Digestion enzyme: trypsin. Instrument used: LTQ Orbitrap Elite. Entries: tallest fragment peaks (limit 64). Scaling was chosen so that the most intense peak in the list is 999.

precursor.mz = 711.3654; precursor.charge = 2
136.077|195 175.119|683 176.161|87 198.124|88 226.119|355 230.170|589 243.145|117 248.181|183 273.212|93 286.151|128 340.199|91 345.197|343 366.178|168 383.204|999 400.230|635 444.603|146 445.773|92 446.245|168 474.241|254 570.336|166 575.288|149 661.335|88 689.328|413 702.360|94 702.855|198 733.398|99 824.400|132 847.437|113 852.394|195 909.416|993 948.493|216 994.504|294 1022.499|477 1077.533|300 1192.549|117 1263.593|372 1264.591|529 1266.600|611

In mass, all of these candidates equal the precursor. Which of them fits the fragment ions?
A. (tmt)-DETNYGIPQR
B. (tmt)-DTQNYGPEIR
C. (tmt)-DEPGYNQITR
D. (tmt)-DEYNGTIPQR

(A)
Per candidate, the matched b and y ions number 14 for A, 4 for B, 5 for C and 8 for D.

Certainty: high
Fragment ions: y1 175.119, y3 400.230, y5 570.336, y6 733.398, y7 847.437, y8 948.493, y9 1077.533, b1 345.197, b2 474.241, b3 575.288, b4 689.328, b5 852.394, b6 909.416, b7 1022.499, y2-NH3 286.151, y3-NH3 383.204, a2 446.245, a4 661.335, a5 824.400, a7 994.504, parent-H2O++ 702.360, parent-NH3++ 702.855, int(PQ-CO) 198.124, int(PQ) 226.119, immonium Y 136.077, tag ion 230.170